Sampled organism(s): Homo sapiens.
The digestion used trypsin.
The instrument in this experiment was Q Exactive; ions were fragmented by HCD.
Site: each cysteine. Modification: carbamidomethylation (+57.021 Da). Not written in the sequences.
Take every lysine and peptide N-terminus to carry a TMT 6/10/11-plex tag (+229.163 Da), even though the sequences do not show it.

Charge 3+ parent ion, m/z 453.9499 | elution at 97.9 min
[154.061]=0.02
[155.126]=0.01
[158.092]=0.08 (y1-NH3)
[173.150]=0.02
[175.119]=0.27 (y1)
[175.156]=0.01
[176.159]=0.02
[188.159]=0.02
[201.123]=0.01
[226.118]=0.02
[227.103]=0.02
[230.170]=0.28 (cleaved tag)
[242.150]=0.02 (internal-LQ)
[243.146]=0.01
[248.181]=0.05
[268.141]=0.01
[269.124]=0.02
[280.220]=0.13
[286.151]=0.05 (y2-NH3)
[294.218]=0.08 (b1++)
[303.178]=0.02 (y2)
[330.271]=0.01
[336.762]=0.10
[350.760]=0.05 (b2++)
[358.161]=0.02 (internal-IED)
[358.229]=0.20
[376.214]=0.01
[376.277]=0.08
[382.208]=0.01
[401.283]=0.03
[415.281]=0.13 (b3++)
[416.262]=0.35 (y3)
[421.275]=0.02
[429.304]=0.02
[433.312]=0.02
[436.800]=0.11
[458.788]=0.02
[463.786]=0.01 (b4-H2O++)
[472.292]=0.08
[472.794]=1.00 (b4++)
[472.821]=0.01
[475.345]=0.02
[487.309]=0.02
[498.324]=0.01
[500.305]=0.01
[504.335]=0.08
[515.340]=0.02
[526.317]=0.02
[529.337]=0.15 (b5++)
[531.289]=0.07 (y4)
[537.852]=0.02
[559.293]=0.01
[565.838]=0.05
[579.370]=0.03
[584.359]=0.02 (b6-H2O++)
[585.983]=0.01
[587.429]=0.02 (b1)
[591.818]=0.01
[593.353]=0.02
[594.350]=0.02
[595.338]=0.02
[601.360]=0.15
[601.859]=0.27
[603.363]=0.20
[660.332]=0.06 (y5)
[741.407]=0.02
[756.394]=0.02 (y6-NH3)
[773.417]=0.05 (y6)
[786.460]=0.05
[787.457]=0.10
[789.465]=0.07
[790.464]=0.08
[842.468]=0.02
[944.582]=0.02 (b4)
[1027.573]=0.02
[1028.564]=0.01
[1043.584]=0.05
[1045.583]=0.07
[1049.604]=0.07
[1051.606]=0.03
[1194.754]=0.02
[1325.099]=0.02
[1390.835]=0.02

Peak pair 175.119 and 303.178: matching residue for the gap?
Peak-to-peak difference 128.059; matches glutamine (Q), residue mass 128.059.

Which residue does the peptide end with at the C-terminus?
Arginine (R)

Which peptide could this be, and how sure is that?
KIEDLQR - almost certain

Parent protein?
Myosin phosphatase Rho-interacting protein (MPRIP, Q6WCQ1), residues 738 to 744.

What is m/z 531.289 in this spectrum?
Peak m/z 531.289 -> y4: the last 4 residues (DLQR), charge 1+.

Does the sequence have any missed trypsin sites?
1 skipped, after K1.